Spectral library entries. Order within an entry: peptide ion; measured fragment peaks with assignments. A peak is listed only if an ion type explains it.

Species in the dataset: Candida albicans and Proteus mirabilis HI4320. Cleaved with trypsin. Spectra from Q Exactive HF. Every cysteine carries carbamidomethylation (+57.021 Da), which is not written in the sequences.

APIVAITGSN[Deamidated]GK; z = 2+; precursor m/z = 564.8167
(129.102,971) y1-H2O+
(130.086,400) y1-NH3+
(141.102,733) a2+
(147.113,458) y1+
(169.097,999) b2+
(187.108,146) y2-NH3+
(204.134,720) y2+
(264.172,123) b3-H2O+
(282.181,416) b3+
(284.198,147) internal-IVA
(310.213,159) internal-PIV
(319.160,365) y3+
(353.256,112) a4+
(361.137,135) internal-TGSN[Deamidated]
(381.249,307) b4+
(388.181,128) y4-H2O+
(406.193,209) y4+
(445.203,154) y5-H2O+
(463.213,447) y5+
(546.250,185) y6-H2O+
(659.335,197) y7-H2O+
(677.345,293) y7+
(730.367,105) y8-H2O+
(748.383,450) y8+
(847.446,291) y9+
Confidence in the match: almost certain

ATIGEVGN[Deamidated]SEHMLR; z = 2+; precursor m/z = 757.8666
(145.098,136) a2+
(155.082,124) b2-H2O+
(159.077,70) internal-GE-CO
(171.113,175) internal-IG
(173.092,146) b2+
(175.119,311) y1+
(187.071,181) internal-GE
(187.145,178) internal-TI-CO
(197.129,57) internal-TI-H2O
(215.140,122) internal-TI
(268.165,232) b3-H2O+
(269.107,40) internal-HM
(272.162,145) internal-TIG
(282.145,45) internal-IGE-H2O
(286.139,101) internal-GEV
(288.204,117) y2+
(300.154,288) internal-IGE
(343.198,118) b4+
(354.142,39) internal-SEH
(359.156,53) internal-VGN[Deamidated]S
(419.243,139) y3+
(454.231,114) b5-H2O+
(472.242,52) b5+
(556.303,295) y4+
(685.342,87) y5+
(755.346,50) y6-NH3+
(772.377,886) y6+
(870.383,65) y7-NH3+
(887.403,278) y7+
(926.409,72) y8-H2O+
(927.401,71) y8-NH3+
(944.425,999) y8+
(1043.494,391) y9+
(1154.525,59) y10-H2O+
(1172.536,64) y10+
(1229.561,282) y11+
Confidence in the match: almost certain

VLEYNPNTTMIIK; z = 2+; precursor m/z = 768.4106
(129.102,225) y1-H2O+
(130.086,140) y1-NH3+
(136.076,413) Imm-Y
(147.113,248) y1+
(185.165,999) a2+
(213.160,760) b2+
(260.195,100) y2+
(313.151,173) internal-PNT
(342.202,203) b3+
(373.279,97) y3+
(414.197,73) internal-PNTT
(504.318,104) y4+
(545.239,151) internal-PNTTM
(658.322,202) internal-PNTTMI
(706.417,84) y6+
(899.497,62) y8-H2O+
(917.511,543) y8+
(1031.548,130) y9+
(1194.613,78) y10+
Confidence in the match: almost certain